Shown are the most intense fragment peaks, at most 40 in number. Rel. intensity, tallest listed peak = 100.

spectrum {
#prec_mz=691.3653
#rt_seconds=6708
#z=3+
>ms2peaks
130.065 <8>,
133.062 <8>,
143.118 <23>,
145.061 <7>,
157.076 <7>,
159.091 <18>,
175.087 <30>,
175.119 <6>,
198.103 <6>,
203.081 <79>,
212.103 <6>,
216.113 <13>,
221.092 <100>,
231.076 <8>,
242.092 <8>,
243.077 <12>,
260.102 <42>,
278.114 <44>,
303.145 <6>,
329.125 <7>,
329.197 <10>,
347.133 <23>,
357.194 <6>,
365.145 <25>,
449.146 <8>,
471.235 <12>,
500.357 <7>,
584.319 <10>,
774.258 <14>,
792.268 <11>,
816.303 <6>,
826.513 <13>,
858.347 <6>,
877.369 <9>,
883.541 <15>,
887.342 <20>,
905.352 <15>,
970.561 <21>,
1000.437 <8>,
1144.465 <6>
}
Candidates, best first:
  [Carbamidomethyl]-IWNLSENSTSGPTQLVLR [35%]
Precursor neutral mass: 2071.074 Da
Assigned peaks:
ion	m/z
y1	175.119
y4	500.357
y7	826.513
y8	883.541
y9	970.561
b2	357.194
b3	471.235
b4	584.319
a1	143.118
a2	329.197
immonium W	159.091

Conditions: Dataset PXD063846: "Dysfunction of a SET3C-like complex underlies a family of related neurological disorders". Sampled organism(s): Mus musculus. Conditions of this sample: strain: Flp-In T-REx 293; material: cells; genotype: TBLR1 knockout; treatment: bait: wild-type TBLR1-mCherry. The enzyme used for digestion was trypsin. The data were collected using HCD fragmentation.